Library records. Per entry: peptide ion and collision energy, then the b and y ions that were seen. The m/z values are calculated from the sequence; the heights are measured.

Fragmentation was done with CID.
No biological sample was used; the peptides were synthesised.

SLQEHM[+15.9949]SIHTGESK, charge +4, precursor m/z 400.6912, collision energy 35
147.113: 1 = y1
182.097: 1 = y3²⁺
201.123: 16 = b2
210.608: 1 = y4²⁺
220.110: 1 = y6³⁺
234.145: 8 = y2
257.805: 1 = y7³⁺
261.132: 1 = y5²⁺
298.145: 1 = b5²⁺
329.182: 1 = b3
329.661: 1 = y6²⁺
335.827: 1 = y9³⁺
360.503: 1 = b9³⁺
363.187: 1 = y3
371.663: 1 = b6²⁺
381.513: 3 = y10³⁺
386.203: 1 = y7²⁺
394.185: 4 = b10³⁺
413.193: 1 = b11³⁺
415.179: 1 = b7²⁺
420.209: 1 = y4
424.528: 7 = y11³⁺
429.719: 1 = y8²⁺
456.207: 16 = b12³⁺
458.225: 1 = b4
467.214: 100 = y12³⁺
471.721: 1 = b8²⁺
485.217: 2 = b13³⁺
503.237: 2 = y9²⁺
504.909: 14 = y13³⁺
521.257: 2 = y5
540.251: 1 = b9²⁺
571.767: 3 = y10²⁺
595.283: 1 = b5
619.285: 1 = b11²⁺
658.315: 1 = y6
683.806: 1 = b12²⁺
700.317: 1 = y12²⁺
742.319: 1 = b6
829.351: 1 = b7
942.435: 1 = b8

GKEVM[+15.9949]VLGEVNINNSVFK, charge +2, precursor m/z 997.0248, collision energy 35
294.181: 2 = y2
315.166: 2 = b3
393.250: 1 = y3
414.235: 5 = b4
480.247: 6 = b9²⁺
480.282: 6 = y4
561.270: 5 = b5
582.306: 1 = y10²⁺
594.325: 8 = y5
610.817: 1 = y11²⁺
643.345: 3 = b12²⁺
660.339: 13 = b6
667.359: 2 = y12²⁺
700.366: 3 = b13²⁺
708.367: 23 = y6
716.893: 3 = y13²⁺
757.388: 2 = b14²⁺
773.423: 25 = b7
790.411: 4 = y14²⁺
800.904: 5 = b15²⁺
821.452: 11 = y7
830.444: 10 = b8
850.438: 10 = b16²⁺
904.467: 5 = y16²⁺
923.972: 10 = b17²⁺
935.495: 44 = y8
959.487: 22 = b9
968.514: 22 = y17²⁺
1034.563: 27 = y9
1058.555: 21 = b10
1163.605: 17 = y10
1172.598: 8 = b11
1220.627: 100 = y11
1285.682: 15 = b12
1333.711: 48 = y12
1399.725: 5 = b13
1432.779: 22 = y13
1513.768: 4 = b14
1579.815: 18 = y14
1600.800: 3 = b15
1678.883: 7 = y15
1699.868: 11 = b16
1807.926: 3 = y16
1846.937: 3 = b17

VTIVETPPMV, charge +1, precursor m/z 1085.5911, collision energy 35
346.180: 4 = y3
413.276: 1 = b4
443.232: 100 = y4
542.318: 1 = b5
544.280: 15 = y5
643.366: 2 = b6
673.323: 2 = y6
740.419: 2 = b7
772.391: 1 = y7
837.472: 1 = b8
885.475: 1 = y8
968.512: 15 = b9
986.523: 1 = y9

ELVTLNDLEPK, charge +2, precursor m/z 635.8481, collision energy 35
243.134: 17 = b2
244.166: 56 = y2
342.202: 12 = b3
358.185: 1 = y6²⁺
373.208: 26 = y3
414.727: 1 = y7²⁺
443.250: 5 = b4
465.251: 14 = y8²⁺
486.292: 13 = y4
514.785: 25 = y9²⁺
556.334: 11 = b5
571.327: 2 = y10²⁺
601.319: 20 = y5
670.377: 2 = b6
715.362: 94 = y6
785.404: 5 = b7
828.446: 41 = y7
898.488: 12 = b8
929.494: 100 = y8
1027.531: 32 = b9
1028.562: 53 = y9
1124.583: 1 = b10
1141.646: 1 = y10

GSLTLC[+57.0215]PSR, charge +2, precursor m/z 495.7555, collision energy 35
145.061: 1 = b2
175.119: 2 = y1
258.145: 2 = b3
260.121: 1 = y4²⁺
262.151: 1 = y2
316.663: 1 = y5²⁺
359.193: 66 = b4
359.204: 66 = y3
367.187: 8 = y6²⁺
423.729: 26 = y7²⁺
467.245: 3 = y8²⁺
472.277: 46 = b5
519.234: 100 = y4
632.307: 58 = b6
632.318: 58 = y5
729.360: 1 = b7
733.366: 36 = y6
816.392: 3 = b8
846.450: 2 = y7
933.482: 1 = y8

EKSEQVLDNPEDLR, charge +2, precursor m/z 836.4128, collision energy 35
258.145: 2 = b2
288.203: 43 = y2
345.177: 4 = b3
403.230: 6 = y3
465.232: 1 = b8²⁺
474.219: 3 = b4
486.243: 1 = y8²⁺
522.254: 1 = b9²⁺
532.273: 2 = y4
535.777: 1 = y9²⁺
602.278: 3 = b5
629.325: 47 = y5
635.302: 1 = b11²⁺
664.328: 1 = y11²⁺
692.815: 1 = b12²⁺
701.346: 8 = b6
707.844: 1 = y12²⁺
743.368: 100 = y6
749.357: 1 = b13²⁺
814.430: 10 = b7
858.395: 48 = y7
929.457: 48 = b8
971.479: 83 = y8
1043.500: 14 = b9
1070.548: 40 = y9
1140.553: 1 = b10
1198.606: 17 = y10
1269.596: 4 = b11
1327.649: 10 = y11
1384.623: 47 = b12
1414.681: 29 = y12
1497.707: 3 = b13
1542.776: 1 = y13

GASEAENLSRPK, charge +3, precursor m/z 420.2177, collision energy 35
129.066: 4 = b2
147.113: 1 = y1
200.637: 1 = y3²⁺
216.098: 1 = b3
244.153: 2 = y4²⁺
244.166: 2 = y2
300.695: 1 = y5²⁺
345.140: 1 = b4
357.716: 2 = y6²⁺
400.267: 10 = y3
416.178: 1 = b5
422.238: 3 = y7²⁺
457.756: 28 = y8²⁺
487.299: 4 = y4
508.244: 1 = b10²⁺
522.278: 11 = y9²⁺
545.220: 1 = b6
556.770: 3 = b11²⁺
565.794: 100 = y10²⁺
600.383: 2 = y5
601.312: 1 = y11²⁺
659.263: 1 = b7
714.426: 1 = y6
772.347: 1 = b8
843.468: 1 = y7
859.379: 1 = b9
914.505: 1 = y8
1015.480: 1 = b10

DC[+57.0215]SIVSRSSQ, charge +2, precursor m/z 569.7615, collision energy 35
234.108: 7 = y2
276.065: 15 = b2
321.140: 6 = y3
332.175: 1 = y6²⁺
363.097: 10 = b3
388.717: 1 = y7²⁺
409.695: 1 = b7²⁺
432.233: 2 = y8²⁺
453.211: 1 = b8²⁺
476.181: 16 = b4
477.242: 19 = y4
496.727: 2 = b9²⁺
512.248: 3 = y9²⁺
564.274: 37 = y5
575.249: 2 = b5
662.281: 7 = b6
663.342: 100 = y6
776.426: 16 = y7
818.383: 18 = b7
863.458: 37 = y8
905.415: 15 = b8
992.447: 28 = b9
1023.489: 1 = y9

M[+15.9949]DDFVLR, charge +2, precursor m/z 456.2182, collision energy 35
175.119: 50 = y1
263.070: 46 = b2
267.674: 1 = y4²⁺
288.203: 100 = y2
325.187: 1 = y5²⁺
378.097: 41 = b3
387.271: 70 = y3
525.165: 25 = b4
534.340: 78 = y4
624.233: 22 = b5
649.367: 98 = y5
737.317: 17 = b6
764.394: 28 = y6

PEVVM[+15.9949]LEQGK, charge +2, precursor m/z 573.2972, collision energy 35
204.134: 8 = y2
227.103: 58 = b2
326.171: 37 = b3
332.193: 18 = y3
410.715: 1 = y7²⁺
425.239: 20 = b4
460.250: 2 = y8²⁺
461.235: 16 = y4
524.771: 1 = y9²⁺
572.275: 1 = b5
685.359: 14 = b6
721.355: 58 = y6
814.401: 22 = b7
820.423: 77 = y7
919.492: 100 = y8
942.460: 17 = b8
999.482: 5 = b9
1048.534: 15 = y9

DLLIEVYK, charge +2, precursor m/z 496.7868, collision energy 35
147.113: 1 = y1
229.118: 29 = b2
310.176: 5 = y2
326.189: 2 = y5²⁺
342.202: 22 = b3
382.731: 4 = y6²⁺
409.245: 5 = y3
439.273: 2 = y7²⁺
455.286: 14 = b4
538.287: 30 = y4
584.329: 2 = b5
651.371: 72 = y5
683.397: 5 = b6
764.455: 100 = y6
846.461: 6 = b7
877.539: 1 = y7